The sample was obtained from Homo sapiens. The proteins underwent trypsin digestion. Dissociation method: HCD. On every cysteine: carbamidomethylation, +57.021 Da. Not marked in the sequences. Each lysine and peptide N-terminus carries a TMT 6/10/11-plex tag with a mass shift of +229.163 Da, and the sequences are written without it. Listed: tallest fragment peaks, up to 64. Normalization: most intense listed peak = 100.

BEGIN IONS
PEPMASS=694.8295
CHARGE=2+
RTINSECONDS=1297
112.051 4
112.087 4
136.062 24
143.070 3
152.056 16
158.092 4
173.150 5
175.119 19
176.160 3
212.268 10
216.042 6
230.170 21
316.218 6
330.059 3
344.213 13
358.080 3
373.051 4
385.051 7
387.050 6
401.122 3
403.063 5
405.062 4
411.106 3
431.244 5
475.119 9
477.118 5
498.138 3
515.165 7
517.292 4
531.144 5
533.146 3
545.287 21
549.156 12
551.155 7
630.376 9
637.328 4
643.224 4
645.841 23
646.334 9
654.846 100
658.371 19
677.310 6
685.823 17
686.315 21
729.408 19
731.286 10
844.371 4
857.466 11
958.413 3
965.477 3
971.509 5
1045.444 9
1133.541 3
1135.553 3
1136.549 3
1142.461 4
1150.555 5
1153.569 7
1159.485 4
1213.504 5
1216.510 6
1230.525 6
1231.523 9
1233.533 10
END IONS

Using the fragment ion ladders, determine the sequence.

The precursor appears at m/z 694.8295 with charge 2+; its neutral mass is 1387.644 Da.

y fragments, read from the C-terminus, starting with one water and one proton (19.018):
y1 175.119: +156.101 = R
y? 731.286: +556.167 = a gap, not read here
y? 844.371: +113.085 = L/I
y? 958.413: +114.042 = N
y? 1045.444: +87.031 = S
Going from the last y ion to the whole peptide (MH+): 343.21 = N with the terminal +229.16

b series, read from the N-terminus, beginning at a proton (1.007):
b1 344.213: +343.206 = N with the terminal +229.16
b2 431.244: +87.031 = S
b3 545.287: +114.043 = N
b4 658.371: +113.084 = L/I
b5 729.408: +71.037 = A
b6 857.466: +128.058 = Q
b7 971.509: +114.043 = N
Difference between MH+ less water and the last b ion: 399.13 = a gap, not read here

Between the cleavages of b 971.509 and y 175.119, by the precursor mass: 243.03 = Y(+79.97)

Matched peptide: NSNIAQNY(+79.97)R. Calculated mass: 1387.645 Da. These steps cannot tell L from I.

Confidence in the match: 99%
Assignments: 645.841 precursor-H3PO4(2+), 686.315 precursor-NH3(2+), 545.287 b3, 230.170 intact tag, 658.371 b4, 175.119 y1, 729.408 b5, 685.823 precursor-H2O(2+), 344.213 b1, 857.466 b6, 731.286 y5, 630.376 a4, 1045.444 y8, 515.165 y3-NH3, 316.218 a1, 216.042 Imm-Y(ph), 431.244 b2, 971.509 b7, 112.087 Imm-R-NH3, 643.224 y4-NH3, 844.371 y6, 158.092 y1-NH3, 517.292 a3, 958.413 y7, 401.122 y2-NH3